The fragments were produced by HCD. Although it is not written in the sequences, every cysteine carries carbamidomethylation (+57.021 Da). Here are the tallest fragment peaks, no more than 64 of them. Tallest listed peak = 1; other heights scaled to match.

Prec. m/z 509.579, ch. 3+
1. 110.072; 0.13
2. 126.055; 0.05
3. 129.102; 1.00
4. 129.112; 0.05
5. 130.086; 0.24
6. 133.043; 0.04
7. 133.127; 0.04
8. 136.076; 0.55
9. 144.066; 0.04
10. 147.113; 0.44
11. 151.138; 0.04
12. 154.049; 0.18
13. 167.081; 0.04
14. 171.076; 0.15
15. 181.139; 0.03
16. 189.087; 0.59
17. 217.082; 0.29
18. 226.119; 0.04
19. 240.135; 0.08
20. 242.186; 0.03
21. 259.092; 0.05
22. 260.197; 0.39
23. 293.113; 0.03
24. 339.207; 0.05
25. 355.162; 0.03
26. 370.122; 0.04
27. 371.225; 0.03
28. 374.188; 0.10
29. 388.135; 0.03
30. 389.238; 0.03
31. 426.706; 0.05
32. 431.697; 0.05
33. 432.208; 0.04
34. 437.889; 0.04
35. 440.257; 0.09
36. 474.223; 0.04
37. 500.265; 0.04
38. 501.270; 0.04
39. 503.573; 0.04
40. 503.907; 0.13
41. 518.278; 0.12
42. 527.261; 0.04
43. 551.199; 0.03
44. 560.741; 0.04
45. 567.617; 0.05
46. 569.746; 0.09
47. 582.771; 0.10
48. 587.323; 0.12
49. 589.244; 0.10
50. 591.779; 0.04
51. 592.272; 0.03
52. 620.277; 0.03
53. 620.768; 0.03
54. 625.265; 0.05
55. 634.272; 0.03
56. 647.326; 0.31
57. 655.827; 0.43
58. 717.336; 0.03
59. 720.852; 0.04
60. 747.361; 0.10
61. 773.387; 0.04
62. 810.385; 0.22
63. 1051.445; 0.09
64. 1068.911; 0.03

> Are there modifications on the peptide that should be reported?
Modifications to report: none.

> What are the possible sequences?
SEKEDKYEEEIK 99%

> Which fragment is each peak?
- y1-H2O, 129.102
- y1-NH3, 130.086
- immonium Y, 136.076
- y1, 147.113
- a2, 189.087
- b2, 217.082
- y2-H2O, 242.186
- int. EE, 259.092
- y2, 260.197
- int. YE, 293.113
- int. EEE-H2O, 370.122
- y3-H2O, 371.225
- int. EEE, 388.135
- y3, 389.238
- b7-H2O^2+, 431.697
- b4, 474.223
- y4-H2O, 500.265
- int. KEDK, 501.270
- p-H2O^3+, 503.573
- p-NH3^3+, 503.907
- y4, 518.278
- y8^2+, 527.261
- int. YEEE, 551.199
- b9-H2O^2+, 560.741
- b9^2+, 569.746
- y9-H2O^2+, 582.771
- b5, 589.244
- y9^2+, 591.779
- b10-H2O^2+, 625.265
- b10^2+, 634.272
- y5, 647.326
- y10^2+, 655.827
- b6, 717.336
- y6, 810.385

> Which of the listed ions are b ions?
b2, b4, b5, b6, b9 and b10.

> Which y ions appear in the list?
y1, y2, y3, y4, y5, y6, y8, y9 and y10.